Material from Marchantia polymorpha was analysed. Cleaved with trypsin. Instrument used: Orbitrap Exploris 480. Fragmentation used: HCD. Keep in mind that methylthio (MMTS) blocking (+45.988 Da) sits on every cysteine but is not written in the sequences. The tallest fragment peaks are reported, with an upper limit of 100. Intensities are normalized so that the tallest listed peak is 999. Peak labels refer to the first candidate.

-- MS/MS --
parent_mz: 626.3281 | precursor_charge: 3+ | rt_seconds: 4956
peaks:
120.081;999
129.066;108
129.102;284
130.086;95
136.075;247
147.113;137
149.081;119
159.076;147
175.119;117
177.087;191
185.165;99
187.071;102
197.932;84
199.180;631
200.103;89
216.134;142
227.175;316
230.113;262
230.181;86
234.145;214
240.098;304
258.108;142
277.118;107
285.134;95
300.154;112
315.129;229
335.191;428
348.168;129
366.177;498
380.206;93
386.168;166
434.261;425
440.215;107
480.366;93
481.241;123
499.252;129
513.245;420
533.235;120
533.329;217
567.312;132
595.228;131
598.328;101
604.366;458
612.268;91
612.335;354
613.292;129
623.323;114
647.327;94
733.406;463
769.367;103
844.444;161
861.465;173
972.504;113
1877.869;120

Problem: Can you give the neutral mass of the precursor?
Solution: M = (m/z − 1.00728) × 3 = 1875.962 Da.

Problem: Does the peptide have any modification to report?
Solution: Negative.

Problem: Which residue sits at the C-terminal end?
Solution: Lysine, symbol K.

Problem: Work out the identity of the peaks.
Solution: y1 = 147.113; y2 = 234.145; y3 = 335.191; y4 = 434.261; y5 = 533.329; y6 = 604.366; y7 = 733.406; y8 = 861.465; b2 = 227.175; b6 = 612.335; y1-H2O = 129.102; y1-NH3 = 130.086; y2-H2O = 216.134; y8-NH3 = 844.444; y9-NH3 = 972.504; a2 = 199.180; int. AD-CO = 159.076; int. AD = 187.071; int. QA = 200.103; int. EQ-CO = 230.113; int. EQ-H2O = 240.098; int. EQ = 258.108; int. FE = 277.118; int. LAD = 300.154; int. ADQ = 315.129; int. EQQ = 386.168; int. FEQQ = 533.235; imm F = 120.081

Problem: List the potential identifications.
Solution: LLADQAFEQQEAVVTSK
How sure: near certain

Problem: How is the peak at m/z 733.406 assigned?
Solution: m/z 733.406 is due to y7, that is, the last 7 residues (EAVVTSK), charge 1+.

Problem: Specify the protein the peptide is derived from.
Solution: SET domain-containing protein (Mp_3g16330, A0AAF6B1F3), residues 51 to 67 (not unique: other genes encoding it, 1).